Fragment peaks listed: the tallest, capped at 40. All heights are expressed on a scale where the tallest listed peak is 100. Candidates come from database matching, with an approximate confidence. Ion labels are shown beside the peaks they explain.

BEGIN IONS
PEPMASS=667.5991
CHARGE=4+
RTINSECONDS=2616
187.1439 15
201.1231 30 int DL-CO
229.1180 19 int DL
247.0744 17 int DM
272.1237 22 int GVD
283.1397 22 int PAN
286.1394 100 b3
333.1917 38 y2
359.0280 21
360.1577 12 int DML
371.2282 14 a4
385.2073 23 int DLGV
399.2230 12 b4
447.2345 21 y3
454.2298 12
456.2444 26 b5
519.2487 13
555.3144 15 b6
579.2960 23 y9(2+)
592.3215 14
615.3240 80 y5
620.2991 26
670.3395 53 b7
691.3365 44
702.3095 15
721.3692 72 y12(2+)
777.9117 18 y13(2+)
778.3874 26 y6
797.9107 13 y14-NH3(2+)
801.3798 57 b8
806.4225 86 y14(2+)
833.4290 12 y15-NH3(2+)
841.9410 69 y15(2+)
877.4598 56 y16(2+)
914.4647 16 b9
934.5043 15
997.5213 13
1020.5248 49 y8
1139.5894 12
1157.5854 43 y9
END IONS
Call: VADLGVDMLAAGIGNIHGK(+57.02)YPANWK (0.70)
Measured neutral mass: 2666.367 Da

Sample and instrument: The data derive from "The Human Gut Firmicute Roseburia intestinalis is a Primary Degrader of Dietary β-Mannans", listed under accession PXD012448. The sample was obtained from Roseburia intestinalis L1-82. The sample: strain: L1-82; genome: PRJNA30005; medium: YCFA with 0.5% glucose; time: mid-exponential phase. The protease used was trypsin. Fragmentation: HCD; instrument: Q Exactive.